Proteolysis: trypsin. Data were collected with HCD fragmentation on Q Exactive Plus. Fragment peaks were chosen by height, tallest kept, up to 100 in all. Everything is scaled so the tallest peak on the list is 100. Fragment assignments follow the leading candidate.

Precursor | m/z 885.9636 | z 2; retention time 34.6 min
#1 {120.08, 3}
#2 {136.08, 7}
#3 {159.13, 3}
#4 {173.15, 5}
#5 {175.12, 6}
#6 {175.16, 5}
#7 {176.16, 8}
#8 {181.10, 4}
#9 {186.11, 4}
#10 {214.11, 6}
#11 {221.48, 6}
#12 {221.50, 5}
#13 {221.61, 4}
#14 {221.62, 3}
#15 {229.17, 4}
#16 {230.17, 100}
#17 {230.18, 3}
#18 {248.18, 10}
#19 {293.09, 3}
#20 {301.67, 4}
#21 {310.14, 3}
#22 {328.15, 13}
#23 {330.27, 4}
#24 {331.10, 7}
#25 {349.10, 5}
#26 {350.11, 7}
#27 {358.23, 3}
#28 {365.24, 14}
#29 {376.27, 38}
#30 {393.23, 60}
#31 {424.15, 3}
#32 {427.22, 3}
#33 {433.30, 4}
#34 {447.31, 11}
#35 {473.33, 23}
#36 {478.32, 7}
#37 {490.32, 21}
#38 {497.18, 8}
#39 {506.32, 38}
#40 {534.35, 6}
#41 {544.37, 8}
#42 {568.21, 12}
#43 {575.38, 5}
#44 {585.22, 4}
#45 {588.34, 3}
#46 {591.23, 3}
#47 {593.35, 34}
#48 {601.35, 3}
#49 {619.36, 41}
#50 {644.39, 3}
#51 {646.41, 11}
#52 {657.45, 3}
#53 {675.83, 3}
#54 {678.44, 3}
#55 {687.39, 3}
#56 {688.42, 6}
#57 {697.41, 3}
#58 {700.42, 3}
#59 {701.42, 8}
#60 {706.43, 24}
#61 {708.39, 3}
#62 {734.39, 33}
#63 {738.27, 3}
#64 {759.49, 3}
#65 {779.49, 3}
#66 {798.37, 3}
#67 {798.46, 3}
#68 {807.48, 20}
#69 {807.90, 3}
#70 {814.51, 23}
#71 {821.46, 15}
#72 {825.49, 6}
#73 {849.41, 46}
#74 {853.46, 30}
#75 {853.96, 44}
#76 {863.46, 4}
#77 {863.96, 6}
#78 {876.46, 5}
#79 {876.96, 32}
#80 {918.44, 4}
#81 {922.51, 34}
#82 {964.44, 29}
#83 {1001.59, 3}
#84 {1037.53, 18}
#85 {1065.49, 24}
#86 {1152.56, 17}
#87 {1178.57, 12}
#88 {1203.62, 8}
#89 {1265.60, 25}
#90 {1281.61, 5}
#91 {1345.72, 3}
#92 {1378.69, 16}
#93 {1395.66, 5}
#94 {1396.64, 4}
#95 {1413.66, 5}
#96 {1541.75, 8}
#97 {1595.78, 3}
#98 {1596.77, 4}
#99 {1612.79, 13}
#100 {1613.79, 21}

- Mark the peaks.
  * 376.27 = y1
* 490.32 = y2
* 619.36 = y3
* 734.39 = y4
* 849.41 = y5
* 964.44 = y6
* 1065.49 = y7
* 1178.57 = y8
* 1265.60 = y9
* 1378.69 = y10
* 393.23 = b1
* 506.32 = b2
* 593.35 = b3
* 706.43 = b4
* 807.48 = b5
* 922.51 = b6
* 1037.53 = b7
* 1152.56 = b8
* 1281.61 = b9
* 601.35 = y3-H2O
* 688.42 = b4-H2O
* 365.24 = a1
* 478.32 = a2
* 678.44 = a4
* 779.49 = a5
* 876.96 = parent-H2O++
* 136.08 = Y immonium
* 230.17 = tag ion

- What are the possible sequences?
  - (+229.16)-YLSLTN(+0.98)DDENK(+229.16) [0.99]

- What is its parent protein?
  Peptidase M16 (E8L03_09480, A0ABX6NEW2), residues 36 to 46 (other genes whose proteins hold it: 1).

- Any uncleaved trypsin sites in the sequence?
  No missed cleavages.